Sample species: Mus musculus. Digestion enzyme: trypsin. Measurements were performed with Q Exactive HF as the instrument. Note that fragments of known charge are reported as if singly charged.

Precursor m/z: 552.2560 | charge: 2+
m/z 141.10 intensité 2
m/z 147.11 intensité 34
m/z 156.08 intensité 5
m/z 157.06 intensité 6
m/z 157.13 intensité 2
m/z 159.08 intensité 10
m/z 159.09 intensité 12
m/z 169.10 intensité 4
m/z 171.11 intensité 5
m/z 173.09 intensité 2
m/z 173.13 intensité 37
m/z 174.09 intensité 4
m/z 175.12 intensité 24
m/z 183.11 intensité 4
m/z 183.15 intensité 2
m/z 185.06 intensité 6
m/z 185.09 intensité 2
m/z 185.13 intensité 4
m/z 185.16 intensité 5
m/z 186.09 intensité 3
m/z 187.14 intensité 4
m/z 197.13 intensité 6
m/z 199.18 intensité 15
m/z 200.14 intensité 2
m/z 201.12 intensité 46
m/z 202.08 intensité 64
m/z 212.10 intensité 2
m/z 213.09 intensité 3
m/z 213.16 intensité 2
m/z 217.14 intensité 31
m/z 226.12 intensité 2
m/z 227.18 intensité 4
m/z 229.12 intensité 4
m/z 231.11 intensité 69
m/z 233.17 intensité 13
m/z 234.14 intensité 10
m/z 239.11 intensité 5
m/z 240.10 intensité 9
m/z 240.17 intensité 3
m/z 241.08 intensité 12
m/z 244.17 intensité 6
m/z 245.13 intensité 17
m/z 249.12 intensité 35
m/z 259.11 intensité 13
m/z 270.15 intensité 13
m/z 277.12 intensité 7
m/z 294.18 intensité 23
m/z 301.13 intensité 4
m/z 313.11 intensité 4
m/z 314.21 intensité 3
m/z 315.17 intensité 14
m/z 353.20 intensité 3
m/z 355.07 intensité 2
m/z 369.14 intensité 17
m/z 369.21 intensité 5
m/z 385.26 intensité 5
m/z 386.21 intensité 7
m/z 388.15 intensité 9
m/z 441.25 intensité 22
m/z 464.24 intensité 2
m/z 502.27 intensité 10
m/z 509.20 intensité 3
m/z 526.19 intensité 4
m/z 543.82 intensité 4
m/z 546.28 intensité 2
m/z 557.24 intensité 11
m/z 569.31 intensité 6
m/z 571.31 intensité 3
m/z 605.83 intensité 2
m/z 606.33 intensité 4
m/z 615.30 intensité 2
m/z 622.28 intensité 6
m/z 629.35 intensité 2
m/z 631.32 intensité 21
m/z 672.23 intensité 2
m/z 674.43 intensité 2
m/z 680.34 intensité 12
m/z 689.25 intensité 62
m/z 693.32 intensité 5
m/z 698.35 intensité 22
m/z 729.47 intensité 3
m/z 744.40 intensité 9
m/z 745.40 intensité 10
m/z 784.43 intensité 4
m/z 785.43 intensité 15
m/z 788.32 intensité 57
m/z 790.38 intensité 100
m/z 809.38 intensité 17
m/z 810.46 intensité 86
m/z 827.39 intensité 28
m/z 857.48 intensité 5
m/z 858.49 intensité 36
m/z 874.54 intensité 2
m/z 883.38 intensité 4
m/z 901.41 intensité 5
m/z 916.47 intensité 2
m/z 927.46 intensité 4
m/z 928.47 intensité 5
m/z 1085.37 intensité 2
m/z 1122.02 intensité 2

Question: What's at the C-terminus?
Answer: Lysine, symbol K.

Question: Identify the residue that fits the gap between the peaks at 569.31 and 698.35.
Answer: The observed gap, 129.04, agrees with the residue mass of glutamate (E), 129.04.

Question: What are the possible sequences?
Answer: EFEEQFFK
Match confidence: 0.99

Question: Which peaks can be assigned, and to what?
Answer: 147.11 = y1; 249.12 = a2; 259.11 = b2-H2O; 277.12 = b2; 294.18 = y2; 388.15 = b3-H2O; 441.25 = y3; 569.31 = y4; 680.34 = y5-H2O; 698.35 = y5; 809.38 = y6-H2O; 827.39 = y6

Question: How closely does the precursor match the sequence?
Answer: The calculated m/z comes out at 552.2558, for an error of +0.3 ppm.

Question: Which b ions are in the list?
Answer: b2.

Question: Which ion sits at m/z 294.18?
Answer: The annotation at m/z 294.18 is y2, which stands for the last 2 residues (FK), charge 1+.